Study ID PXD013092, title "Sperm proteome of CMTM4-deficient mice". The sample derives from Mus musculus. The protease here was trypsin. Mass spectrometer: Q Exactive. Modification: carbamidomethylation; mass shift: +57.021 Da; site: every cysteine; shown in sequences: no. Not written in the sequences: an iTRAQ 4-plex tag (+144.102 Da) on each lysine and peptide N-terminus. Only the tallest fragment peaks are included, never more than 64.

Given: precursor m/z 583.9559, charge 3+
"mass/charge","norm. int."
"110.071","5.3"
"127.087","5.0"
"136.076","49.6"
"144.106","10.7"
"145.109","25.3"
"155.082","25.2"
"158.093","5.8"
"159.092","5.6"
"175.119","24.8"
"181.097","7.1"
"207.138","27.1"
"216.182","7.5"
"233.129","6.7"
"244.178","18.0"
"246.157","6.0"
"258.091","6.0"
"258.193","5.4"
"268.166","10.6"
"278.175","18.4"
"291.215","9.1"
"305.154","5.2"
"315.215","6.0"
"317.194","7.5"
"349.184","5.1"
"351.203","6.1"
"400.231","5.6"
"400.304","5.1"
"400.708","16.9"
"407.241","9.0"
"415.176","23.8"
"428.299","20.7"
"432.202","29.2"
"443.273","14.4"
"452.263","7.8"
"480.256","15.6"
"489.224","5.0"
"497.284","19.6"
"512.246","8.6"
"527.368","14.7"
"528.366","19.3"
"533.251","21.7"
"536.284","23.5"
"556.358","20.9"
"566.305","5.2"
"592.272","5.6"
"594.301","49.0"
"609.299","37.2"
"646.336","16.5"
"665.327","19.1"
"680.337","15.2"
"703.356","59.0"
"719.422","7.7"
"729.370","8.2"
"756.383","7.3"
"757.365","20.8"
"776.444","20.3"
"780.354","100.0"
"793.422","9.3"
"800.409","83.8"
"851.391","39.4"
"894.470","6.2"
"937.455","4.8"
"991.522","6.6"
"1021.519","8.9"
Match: VYEEDAVPGLTPCR [99%]
PTMs: only the fixed ones; Molecular formula: C73[13C]3H120N19[15N]O25S; Calculated mass: 1748.8525 Da; Share of listed intensity explained: 55%; Neutral mass: 1748.846 Da; Order not fixed by the main ion series: P12-C13
Labelled peaks:
- y1, 175.12
- y3, 432.20
- y4, 533.25
- y5, 646.34
- y6, 703.36
- y7, 800.41
- y7²⁺, 400.71
- b1, 244.18
- b2, 407.24
- b3, 536.28
- b4, 665.33
- b5, 780.35
- b6, 851.39
- y1-NH3, 158.09
- y3-NH3, 415.18
- a1, 216.18
- int(PG-CO), 127.09
- int(PG), 155.08
- int(PC), 258.09
- int(AVP), 268.17
- Imm-Y, 136.08
- whole tag, 145.11